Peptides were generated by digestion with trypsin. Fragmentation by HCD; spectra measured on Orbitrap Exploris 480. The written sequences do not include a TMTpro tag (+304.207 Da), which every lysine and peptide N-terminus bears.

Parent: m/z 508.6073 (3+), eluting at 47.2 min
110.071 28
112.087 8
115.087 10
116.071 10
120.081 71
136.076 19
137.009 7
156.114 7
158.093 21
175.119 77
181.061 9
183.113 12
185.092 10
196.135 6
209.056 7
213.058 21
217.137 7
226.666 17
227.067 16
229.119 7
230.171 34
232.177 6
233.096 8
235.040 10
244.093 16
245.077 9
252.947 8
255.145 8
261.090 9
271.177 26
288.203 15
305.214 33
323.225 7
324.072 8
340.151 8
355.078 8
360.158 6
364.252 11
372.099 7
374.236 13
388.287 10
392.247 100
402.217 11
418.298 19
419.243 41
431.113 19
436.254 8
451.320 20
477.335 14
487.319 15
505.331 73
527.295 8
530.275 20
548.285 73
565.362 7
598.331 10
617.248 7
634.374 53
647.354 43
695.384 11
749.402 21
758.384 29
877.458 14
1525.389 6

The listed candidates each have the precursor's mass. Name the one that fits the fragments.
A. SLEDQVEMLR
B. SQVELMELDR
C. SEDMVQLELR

Option A: SLEDQVEMLR. Ion matches (b and y): 10 for A, 2 for B and 3 for C.

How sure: secure, 99%
Peak annotations: 112.087 (imm R-NH3); 158.093 (y1-NH3); 175.119 (y1); 227.067 (ED-H2O internal); 229.119 (VE internal); 233.096 (EM-CO internal); 244.093 (DQ internal); 245.077 (ED internal); 261.090 (EM internal); 271.177 (y2-NH3); 288.203 (y2); 305.214 (whole tag); 360.158 (VEM internal); 364.252 (a1); 392.247 (b1); 402.217 (y3-NH3); 419.243 (y3); 477.335 (a2); 487.319 (b2-H2O); 505.331 (b2); 530.275 (y4-H2O); 548.285 (y4); 634.374 (b3); 647.354 (y5); 749.402 (b4); 758.384 (y6-NH3); 877.458 (b5)